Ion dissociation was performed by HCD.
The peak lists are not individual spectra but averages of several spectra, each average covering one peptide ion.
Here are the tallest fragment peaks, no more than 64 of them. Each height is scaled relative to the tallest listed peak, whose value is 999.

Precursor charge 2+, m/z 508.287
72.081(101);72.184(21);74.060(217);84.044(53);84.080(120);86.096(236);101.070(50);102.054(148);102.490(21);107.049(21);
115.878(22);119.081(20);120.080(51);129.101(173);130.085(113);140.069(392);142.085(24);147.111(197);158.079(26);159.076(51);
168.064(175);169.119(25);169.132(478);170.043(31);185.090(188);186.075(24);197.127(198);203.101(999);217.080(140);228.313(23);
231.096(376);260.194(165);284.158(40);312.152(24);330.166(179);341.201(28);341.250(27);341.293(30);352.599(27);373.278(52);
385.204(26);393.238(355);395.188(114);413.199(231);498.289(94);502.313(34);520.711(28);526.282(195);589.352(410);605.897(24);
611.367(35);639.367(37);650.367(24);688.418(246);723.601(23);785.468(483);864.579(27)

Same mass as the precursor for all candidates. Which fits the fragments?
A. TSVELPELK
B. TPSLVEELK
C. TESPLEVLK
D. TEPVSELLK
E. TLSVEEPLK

D (TEPVSELLK).

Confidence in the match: secure
Peak assignments: imm. V = 72.081; a1 = 74.060; imm. E-H2O = 84.044; imm. K-NH3 = 84.080; imm. L/I = 86.096; imm. E = 102.054; y1-H2O = 129.101; y1-NH3 = 130.085; y1 = 147.111; internal PV-CO = 169.132; internal PV = 197.127; a2 = 203.101; internal SE = 217.080; b2 = 231.096; y2 = 260.194; internal PVS = 284.158; internal SEL-H2O = 312.152; internal SEL = 330.166; y3 = 373.278; y7²⁺ = 393.238; internal EPVS = 413.199; y4 = 502.313; internal PVSEL = 526.282; y5 = 589.352; internal PVSELL = 639.367; y6 = 688.418; y7 = 785.468